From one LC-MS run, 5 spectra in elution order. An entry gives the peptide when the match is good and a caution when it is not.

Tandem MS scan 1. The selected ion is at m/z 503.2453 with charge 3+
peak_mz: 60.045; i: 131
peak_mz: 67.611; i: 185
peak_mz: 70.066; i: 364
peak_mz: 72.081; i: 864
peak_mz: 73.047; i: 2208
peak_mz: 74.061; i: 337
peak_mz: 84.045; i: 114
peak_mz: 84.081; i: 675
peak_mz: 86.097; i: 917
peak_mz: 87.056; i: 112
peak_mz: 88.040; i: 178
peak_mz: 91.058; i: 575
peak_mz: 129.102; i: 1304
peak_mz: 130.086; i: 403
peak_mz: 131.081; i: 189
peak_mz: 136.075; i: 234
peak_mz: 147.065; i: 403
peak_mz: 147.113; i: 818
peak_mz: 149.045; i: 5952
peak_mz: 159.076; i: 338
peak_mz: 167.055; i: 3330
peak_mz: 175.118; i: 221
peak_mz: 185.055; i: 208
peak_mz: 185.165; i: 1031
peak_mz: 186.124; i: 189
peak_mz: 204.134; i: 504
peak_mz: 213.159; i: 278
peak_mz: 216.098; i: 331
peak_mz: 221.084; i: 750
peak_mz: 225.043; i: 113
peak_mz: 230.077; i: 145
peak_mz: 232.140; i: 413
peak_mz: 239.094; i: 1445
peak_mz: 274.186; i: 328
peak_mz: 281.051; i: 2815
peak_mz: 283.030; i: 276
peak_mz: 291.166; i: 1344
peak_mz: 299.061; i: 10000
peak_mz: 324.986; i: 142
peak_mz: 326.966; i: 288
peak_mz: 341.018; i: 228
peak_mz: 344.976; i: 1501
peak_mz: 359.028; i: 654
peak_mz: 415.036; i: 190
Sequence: unassigned
Observed mass: 1506.714 Da

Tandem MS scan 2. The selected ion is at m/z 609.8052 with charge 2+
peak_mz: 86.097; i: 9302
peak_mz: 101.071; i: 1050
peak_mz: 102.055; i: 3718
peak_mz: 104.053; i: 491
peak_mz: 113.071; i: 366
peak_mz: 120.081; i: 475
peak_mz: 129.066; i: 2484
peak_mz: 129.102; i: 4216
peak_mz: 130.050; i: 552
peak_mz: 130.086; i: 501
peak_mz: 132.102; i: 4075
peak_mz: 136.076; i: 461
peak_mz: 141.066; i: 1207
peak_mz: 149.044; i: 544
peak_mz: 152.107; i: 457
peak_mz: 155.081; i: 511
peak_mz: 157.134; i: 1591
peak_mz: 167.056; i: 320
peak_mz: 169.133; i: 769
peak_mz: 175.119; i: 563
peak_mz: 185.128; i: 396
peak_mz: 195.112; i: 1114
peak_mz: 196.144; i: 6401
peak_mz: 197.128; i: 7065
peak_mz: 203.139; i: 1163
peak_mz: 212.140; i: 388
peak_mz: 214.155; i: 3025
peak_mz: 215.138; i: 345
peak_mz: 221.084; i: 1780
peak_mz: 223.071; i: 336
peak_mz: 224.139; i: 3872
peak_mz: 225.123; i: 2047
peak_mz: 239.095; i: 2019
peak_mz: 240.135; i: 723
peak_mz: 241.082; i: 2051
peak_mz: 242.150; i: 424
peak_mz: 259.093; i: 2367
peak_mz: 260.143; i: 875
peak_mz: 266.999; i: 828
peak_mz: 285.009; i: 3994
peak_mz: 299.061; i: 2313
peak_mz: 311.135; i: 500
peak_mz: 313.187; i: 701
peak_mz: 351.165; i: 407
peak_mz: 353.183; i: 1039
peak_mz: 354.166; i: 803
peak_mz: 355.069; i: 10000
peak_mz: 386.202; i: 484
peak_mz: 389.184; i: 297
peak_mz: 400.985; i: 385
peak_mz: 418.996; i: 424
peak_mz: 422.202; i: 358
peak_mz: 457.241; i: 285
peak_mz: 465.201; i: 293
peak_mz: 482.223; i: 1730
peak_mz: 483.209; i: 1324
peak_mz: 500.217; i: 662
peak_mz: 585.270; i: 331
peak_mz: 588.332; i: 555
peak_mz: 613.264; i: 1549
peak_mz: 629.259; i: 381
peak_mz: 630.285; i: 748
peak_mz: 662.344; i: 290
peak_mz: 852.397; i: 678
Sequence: QLEEMKEQAI
Assignment confidence: 0.75
Observed mass: 1217.596 Da
Marked peaks:
peak_mz: 86.097; i: 9302; assignment: imm. L/I
peak_mz: 101.071; i: 1050; assignment: a1
peak_mz: 102.055; i: 3718; assignment: imm. E
peak_mz: 104.053; i: 491; assignment: imm. M
peak_mz: 113.071; i: 366; assignment: none
peak_mz: 120.081; i: 475; assignment: none
peak_mz: 129.066; i: 2484; assignment: none
peak_mz: 129.102; i: 4216; assignment: none
peak_mz: 130.050; i: 552; assignment: none
peak_mz: 130.086; i: 501; assignment: none
peak_mz: 132.102; i: 4075; assignment: y1
peak_mz: 136.076; i: 461; assignment: none
peak_mz: 141.066; i: 1207; assignment: none
peak_mz: 149.044; i: 544; assignment: none
peak_mz: 152.107; i: 457; assignment: none
peak_mz: 155.081; i: 511; assignment: none
peak_mz: 157.134; i: 1591; assignment: none
peak_mz: 167.056; i: 320; assignment: none
peak_mz: 169.133; i: 769; assignment: none
peak_mz: 175.119; i: 563; assignment: none
peak_mz: 185.128; i: 396; assignment: y2-H2O
peak_mz: 195.112; i: 1114; assignment: none
peak_mz: 196.144; i: 6401; assignment: none
peak_mz: 197.128; i: 7065; assignment: none
peak_mz: 203.139; i: 1163; assignment: y2
peak_mz: 212.140; i: 388; assignment: none
peak_mz: 214.155; i: 3025; assignment: a2
peak_mz: 215.138; i: 345; assignment: none
peak_mz: 221.084; i: 1780; assignment: none
peak_mz: 223.071; i: 336; assignment: none
peak_mz: 224.139; i: 3872; assignment: b2-H2O
peak_mz: 225.123; i: 2047; assignment: b2-NH3
peak_mz: 239.095; i: 2019; assignment: none
peak_mz: 240.135; i: 723; assignment: none
peak_mz: 241.082; i: 2051; assignment: none
peak_mz: 242.150; i: 424; assignment: b2
peak_mz: 259.093; i: 2367; assignment: none
peak_mz: 260.143; i: 875; assignment: none
peak_mz: 266.999; i: 828; assignment: none
peak_mz: 285.009; i: 3994; assignment: none
peak_mz: 299.061; i: 2313; assignment: none
peak_mz: 311.135; i: 500; assignment: none
peak_mz: 313.187; i: 701; assignment: y3-H2O
peak_mz: 351.165; i: 407; assignment: none
peak_mz: 353.183; i: 1039; assignment: b3-H2O
peak_mz: 354.166; i: 803; assignment: b3-NH3
peak_mz: 355.069; i: 10000; assignment: none
peak_mz: 386.202; i: 484; assignment: internal-KEQ
peak_mz: 389.184; i: 297; assignment: internal-EMK
peak_mz: 400.985; i: 385; assignment: none
peak_mz: 418.996; i: 424; assignment: none
peak_mz: 422.202; i: 358; assignment: none
peak_mz: 457.241; i: 285; assignment: internal-KEQA
peak_mz: 465.201; i: 293; assignment: none
peak_mz: 482.223; i: 1730; assignment: b4-H2O
peak_mz: 483.209; i: 1324; assignment: b4-NH3
peak_mz: 500.217; i: 662; assignment: b8-NH3^2
peak_mz: 585.270; i: 331; assignment: none
peak_mz: 588.332; i: 555; assignment: y5
peak_mz: 613.264; i: 1549; assignment: b5-H2O
peak_mz: 629.259; i: 381; assignment: none
peak_mz: 630.285; i: 748; assignment: none
peak_mz: 662.344; i: 290; assignment: none
peak_mz: 852.397; i: 678; assignment: none

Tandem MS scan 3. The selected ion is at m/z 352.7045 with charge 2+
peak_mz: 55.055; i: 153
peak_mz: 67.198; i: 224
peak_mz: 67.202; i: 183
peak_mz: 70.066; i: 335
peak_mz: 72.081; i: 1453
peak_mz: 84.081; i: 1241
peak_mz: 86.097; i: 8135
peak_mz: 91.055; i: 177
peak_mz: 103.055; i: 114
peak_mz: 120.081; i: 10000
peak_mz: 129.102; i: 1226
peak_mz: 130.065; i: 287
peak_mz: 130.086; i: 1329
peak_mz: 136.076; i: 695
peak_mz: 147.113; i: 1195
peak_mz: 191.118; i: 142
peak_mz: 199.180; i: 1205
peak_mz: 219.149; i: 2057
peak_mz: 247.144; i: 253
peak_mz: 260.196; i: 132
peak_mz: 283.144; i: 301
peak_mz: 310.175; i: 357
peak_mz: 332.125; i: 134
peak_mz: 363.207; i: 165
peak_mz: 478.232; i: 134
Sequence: none found
Observed mass: 703.394 Da

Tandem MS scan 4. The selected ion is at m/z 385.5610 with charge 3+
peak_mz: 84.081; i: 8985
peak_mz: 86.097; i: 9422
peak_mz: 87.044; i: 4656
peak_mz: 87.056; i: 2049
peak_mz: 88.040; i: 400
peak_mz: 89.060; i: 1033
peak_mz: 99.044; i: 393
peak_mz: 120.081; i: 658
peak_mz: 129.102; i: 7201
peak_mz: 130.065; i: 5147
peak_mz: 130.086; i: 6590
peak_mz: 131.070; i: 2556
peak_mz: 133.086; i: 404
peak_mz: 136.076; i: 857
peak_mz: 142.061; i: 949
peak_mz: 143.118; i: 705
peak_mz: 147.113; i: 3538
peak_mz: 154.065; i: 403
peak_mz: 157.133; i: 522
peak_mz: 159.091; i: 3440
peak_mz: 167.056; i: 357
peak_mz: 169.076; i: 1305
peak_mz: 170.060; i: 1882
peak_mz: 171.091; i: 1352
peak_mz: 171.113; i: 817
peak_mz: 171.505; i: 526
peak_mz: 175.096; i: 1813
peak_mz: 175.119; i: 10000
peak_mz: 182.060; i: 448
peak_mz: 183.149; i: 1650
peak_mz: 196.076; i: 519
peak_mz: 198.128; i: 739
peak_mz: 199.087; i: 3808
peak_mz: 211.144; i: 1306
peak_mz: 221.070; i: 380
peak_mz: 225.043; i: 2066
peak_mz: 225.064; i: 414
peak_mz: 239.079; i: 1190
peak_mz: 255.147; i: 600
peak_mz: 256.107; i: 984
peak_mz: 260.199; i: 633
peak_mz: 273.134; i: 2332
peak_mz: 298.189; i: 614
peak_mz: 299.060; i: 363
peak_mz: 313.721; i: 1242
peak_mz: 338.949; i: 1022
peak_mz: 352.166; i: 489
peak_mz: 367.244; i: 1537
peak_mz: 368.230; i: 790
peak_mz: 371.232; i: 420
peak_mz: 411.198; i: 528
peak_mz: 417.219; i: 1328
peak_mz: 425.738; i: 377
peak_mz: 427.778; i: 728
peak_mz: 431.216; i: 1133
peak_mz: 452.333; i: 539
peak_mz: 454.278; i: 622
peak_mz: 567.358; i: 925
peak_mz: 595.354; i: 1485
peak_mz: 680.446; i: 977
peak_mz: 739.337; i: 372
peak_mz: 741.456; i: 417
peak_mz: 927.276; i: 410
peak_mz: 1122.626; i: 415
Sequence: NWIDRPLLK
Assignment confidence: 0.85
Elemental formula: C54H87N15O13; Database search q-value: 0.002; Protein match: DNA mismatch repair protein MutS (mutS, A0A0B6AVR5); Organism: Priestia megaterium; Observed mass: 1153.661 Da; Residues whose order the peaks leave open: N1-W2, R5-L7
Marked peaks:
peak_mz: 84.081; i: 8985; assignment: imm. K-NH3
peak_mz: 86.097; i: 9422; assignment: imm. L/I
peak_mz: 87.044; i: 4656; assignment: none
peak_mz: 87.056; i: 2049; assignment: a1
peak_mz: 88.040; i: 400; assignment: imm. D
peak_mz: 89.060; i: 1033; assignment: none
peak_mz: 99.044; i: 393; assignment: none
peak_mz: 120.081; i: 658; assignment: none
peak_mz: 129.102; i: 7201; assignment: y1-H2O
peak_mz: 130.065; i: 5147; assignment: none
peak_mz: 130.086; i: 6590; assignment: y1-NH3
peak_mz: 131.070; i: 2556; assignment: none
peak_mz: 133.086; i: 404; assignment: none
peak_mz: 136.076; i: 857; assignment: none
peak_mz: 142.061; i: 949; assignment: none
peak_mz: 143.118; i: 705; assignment: none
peak_mz: 147.113; i: 3538; assignment: y1
peak_mz: 154.065; i: 403; assignment: none
peak_mz: 157.133; i: 522; assignment: none
peak_mz: 159.091; i: 3440; assignment: imm. W
peak_mz: 167.056; i: 357; assignment: none
peak_mz: 169.076; i: 1305; assignment: none
peak_mz: 170.060; i: 1882; assignment: none
peak_mz: 171.091; i: 1352; assignment: none
peak_mz: 171.113; i: 817; assignment: none
peak_mz: 171.505; i: 526; assignment: none
peak_mz: 175.096; i: 1813; assignment: none
peak_mz: 175.119; i: 10000; assignment: none
peak_mz: 182.060; i: 448; assignment: none
peak_mz: 183.149; i: 1650; assignment: none
peak_mz: 196.076; i: 519; assignment: none
peak_mz: 198.128; i: 739; assignment: none
peak_mz: 199.087; i: 3808; assignment: none
peak_mz: 211.144; i: 1306; assignment: none
peak_mz: 221.070; i: 380; assignment: none
peak_mz: 225.043; i: 2066; assignment: none
peak_mz: 225.064; i: 414; assignment: none
peak_mz: 239.079; i: 1190; assignment: none
peak_mz: 255.147; i: 600; assignment: none
peak_mz: 256.107; i: 984; assignment: none
peak_mz: 260.199; i: 633; assignment: y2
peak_mz: 273.134; i: 2332; assignment: a2
peak_mz: 298.189; i: 614; assignment: none
peak_mz: 299.060; i: 363; assignment: none
peak_mz: 313.721; i: 1242; assignment: y5^2
peak_mz: 338.949; i: 1022; assignment: none
peak_mz: 352.166; i: 489; assignment: none
peak_mz: 367.244; i: 1537; assignment: internal-RPL
peak_mz: 368.230; i: 790; assignment: none
peak_mz: 371.232; i: 420; assignment: y6^2
peak_mz: 411.198; i: 528; assignment: none
peak_mz: 417.219; i: 1328; assignment: none
peak_mz: 425.738; i: 377; assignment: none
peak_mz: 427.778; i: 728; assignment: y7^2
peak_mz: 431.216; i: 1133; assignment: none
peak_mz: 452.333; i: 539; assignment: none
peak_mz: 454.278; i: 622; assignment: none
peak_mz: 567.358; i: 925; assignment: none
peak_mz: 595.354; i: 1485; assignment: none
peak_mz: 680.446; i: 977; assignment: none
peak_mz: 739.337; i: 372; assignment: none
peak_mz: 741.456; i: 417; assignment: y6
peak_mz: 927.276; i: 410; assignment: none
peak_mz: 1122.626; i: 415; assignment: none

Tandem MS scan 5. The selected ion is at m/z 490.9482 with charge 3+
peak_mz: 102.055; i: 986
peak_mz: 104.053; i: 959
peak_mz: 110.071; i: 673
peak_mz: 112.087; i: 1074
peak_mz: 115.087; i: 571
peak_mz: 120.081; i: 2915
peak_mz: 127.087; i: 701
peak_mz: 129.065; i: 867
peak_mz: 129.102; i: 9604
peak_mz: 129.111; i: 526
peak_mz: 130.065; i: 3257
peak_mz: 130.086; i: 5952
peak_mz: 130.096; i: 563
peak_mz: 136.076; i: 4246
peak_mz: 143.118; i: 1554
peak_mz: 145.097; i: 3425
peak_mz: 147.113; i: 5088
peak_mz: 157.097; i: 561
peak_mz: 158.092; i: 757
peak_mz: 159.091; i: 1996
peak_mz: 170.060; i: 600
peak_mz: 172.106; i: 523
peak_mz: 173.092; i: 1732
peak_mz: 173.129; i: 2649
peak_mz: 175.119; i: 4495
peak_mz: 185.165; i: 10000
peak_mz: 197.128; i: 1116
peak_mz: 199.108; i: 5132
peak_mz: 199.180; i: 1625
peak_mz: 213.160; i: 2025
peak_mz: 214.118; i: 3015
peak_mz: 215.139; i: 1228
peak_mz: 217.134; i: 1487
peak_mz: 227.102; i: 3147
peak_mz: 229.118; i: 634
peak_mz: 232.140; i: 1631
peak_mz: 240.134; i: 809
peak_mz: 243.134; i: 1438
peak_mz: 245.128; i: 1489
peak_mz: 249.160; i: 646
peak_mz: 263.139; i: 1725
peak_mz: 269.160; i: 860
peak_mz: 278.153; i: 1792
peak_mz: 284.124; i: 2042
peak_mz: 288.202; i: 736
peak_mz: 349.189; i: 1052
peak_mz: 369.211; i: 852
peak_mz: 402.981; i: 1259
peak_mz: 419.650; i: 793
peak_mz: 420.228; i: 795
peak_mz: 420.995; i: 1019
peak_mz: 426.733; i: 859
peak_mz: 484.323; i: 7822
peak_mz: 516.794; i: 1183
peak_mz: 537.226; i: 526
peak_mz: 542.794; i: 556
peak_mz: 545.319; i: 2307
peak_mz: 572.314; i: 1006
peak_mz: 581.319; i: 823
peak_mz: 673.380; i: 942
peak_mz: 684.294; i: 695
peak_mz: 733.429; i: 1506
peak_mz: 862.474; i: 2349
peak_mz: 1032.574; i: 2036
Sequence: LVPEGIEGRLPYK
Assignment confidence: 0.85
Elemental formula: C68H111N17O19; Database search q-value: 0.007; Protein match: Inosine-5'-monophosphate dehydrogenase (guaB, A0A0B6AHX8); Organism: Priestia megaterium; Observed mass: 1469.823 Da; Residues whose order the peaks leave open: L1-V2, G5-I6, G8-Y12
Marked peaks:
peak_mz: 102.055; i: 986; assignment: imm. E
peak_mz: 104.053; i: 959; assignment: none
peak_mz: 110.071; i: 673; assignment: none
peak_mz: 112.087; i: 1074; assignment: imm. R-NH3
peak_mz: 115.087; i: 571; assignment: none
peak_mz: 120.081; i: 2915; assignment: none
peak_mz: 127.087; i: 701; assignment: none
peak_mz: 129.065; i: 867; assignment: none
peak_mz: 129.102; i: 9604; assignment: y1-H2O
peak_mz: 129.111; i: 526; assignment: none
peak_mz: 130.065; i: 3257; assignment: none
peak_mz: 130.086; i: 5952; assignment: y1-NH3
peak_mz: 130.096; i: 563; assignment: none
peak_mz: 136.076; i: 4246; assignment: imm. Y
peak_mz: 143.118; i: 1554; assignment: none
peak_mz: 145.097; i: 3425; assignment: none
peak_mz: 147.113; i: 5088; assignment: y1
peak_mz: 157.097; i: 561; assignment: none
peak_mz: 158.092; i: 757; assignment: none
peak_mz: 159.091; i: 1996; assignment: none
peak_mz: 170.060; i: 600; assignment: none
peak_mz: 172.106; i: 523; assignment: none
peak_mz: 173.092; i: 1732; assignment: none
peak_mz: 173.129; i: 2649; assignment: none
peak_mz: 175.119; i: 4495; assignment: none
peak_mz: 185.165; i: 10000; assignment: a2
peak_mz: 197.128; i: 1116; assignment: none
peak_mz: 199.108; i: 5132; assignment: none
peak_mz: 199.180; i: 1625; assignment: none
peak_mz: 213.160; i: 2025; assignment: b2
peak_mz: 214.118; i: 3015; assignment: none
peak_mz: 215.139; i: 1228; assignment: none
peak_mz: 217.134; i: 1487; assignment: none
peak_mz: 227.102; i: 3147; assignment: none
peak_mz: 229.118; i: 634; assignment: none
peak_mz: 232.140; i: 1631; assignment: none
peak_mz: 240.134; i: 809; assignment: none
peak_mz: 243.134; i: 1438; assignment: none
peak_mz: 245.128; i: 1489; assignment: none
peak_mz: 249.160; i: 646; assignment: none
peak_mz: 263.139; i: 1725; assignment: none
peak_mz: 269.160; i: 860; assignment: none
peak_mz: 278.153; i: 1792; assignment: none
peak_mz: 284.124; i: 2042; assignment: internal-PEG
peak_mz: 288.202; i: 736; assignment: none
peak_mz: 349.189; i: 1052; assignment: none
peak_mz: 369.211; i: 852; assignment: none
peak_mz: 402.981; i: 1259; assignment: none
peak_mz: 419.650; i: 793; assignment: none
peak_mz: 420.228; i: 795; assignment: y11^3
peak_mz: 420.995; i: 1019; assignment: none
peak_mz: 426.733; i: 859; assignment: none
peak_mz: 484.323; i: 7822; assignment: none
peak_mz: 516.794; i: 1183; assignment: y9^2
peak_mz: 537.226; i: 526; assignment: none
peak_mz: 542.794; i: 556; assignment: none
peak_mz: 545.319; i: 2307; assignment: none
peak_mz: 572.314; i: 1006; assignment: y10-H2O^2
peak_mz: 581.319; i: 823; assignment: y10^2
peak_mz: 673.380; i: 942; assignment: none
peak_mz: 684.294; i: 695; assignment: none
peak_mz: 733.429; i: 1506; assignment: y6
peak_mz: 862.474; i: 2349; assignment: y7
peak_mz: 1032.574; i: 2036; assignment: y9

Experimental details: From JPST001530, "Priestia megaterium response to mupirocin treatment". Sample: Priestia megaterium NBRC 15308 = ATCC 14581. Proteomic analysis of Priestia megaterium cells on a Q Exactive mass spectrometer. Conditions of this sample: strain: NBRC 15308 (ATCC 14581). Proteolytic enzyme: trypsin. Data acquired on Q Exactive.